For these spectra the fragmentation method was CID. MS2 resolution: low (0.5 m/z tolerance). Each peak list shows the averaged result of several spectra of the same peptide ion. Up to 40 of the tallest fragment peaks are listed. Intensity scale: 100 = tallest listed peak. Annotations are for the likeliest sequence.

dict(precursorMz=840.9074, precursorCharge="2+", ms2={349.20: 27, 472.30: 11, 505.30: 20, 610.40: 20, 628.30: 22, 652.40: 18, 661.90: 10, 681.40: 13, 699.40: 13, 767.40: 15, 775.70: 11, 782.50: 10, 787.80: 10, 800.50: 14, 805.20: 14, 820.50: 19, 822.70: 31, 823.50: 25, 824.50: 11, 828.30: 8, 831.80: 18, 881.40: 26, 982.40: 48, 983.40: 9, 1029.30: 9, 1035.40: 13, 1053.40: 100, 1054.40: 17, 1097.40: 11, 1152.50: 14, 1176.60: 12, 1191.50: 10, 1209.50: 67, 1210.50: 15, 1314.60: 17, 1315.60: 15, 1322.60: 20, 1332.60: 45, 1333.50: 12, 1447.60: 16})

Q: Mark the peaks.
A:
- 349.20: y3
- 472.30: b5
- 505.30: y5
- 610.40: b7-18
- 628.30: b7
- 652.40: y6
- 661.90: y13(2+)
- 681.40: b8-18
- 699.40: b8
- 767.40: y7
- 800.50: b9
- 831.80: precursor-18(2+)
- 881.40: y8
- 982.40: y9
- 983.40: y9+i
- 1035.40: y10-18
- 1053.40: y10
- 1054.40: y10+i
- 1152.50: y11
- 1176.60: b12
- 1191.50: y12-18
- 1209.50: y12
- 1210.50: y12+i
- 1314.60: b14-18
- 1322.60: y13
- 1332.60: b14
- 1333.50: b14+i
- 1447.60: b15

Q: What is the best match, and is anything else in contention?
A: DGSVIGVATNDFGVDSK
Match probability: 0.99

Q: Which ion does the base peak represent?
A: At m/z 1053.40: y10, corresponding to the last 10 residues (ATNDFGVDSK), charge 1+.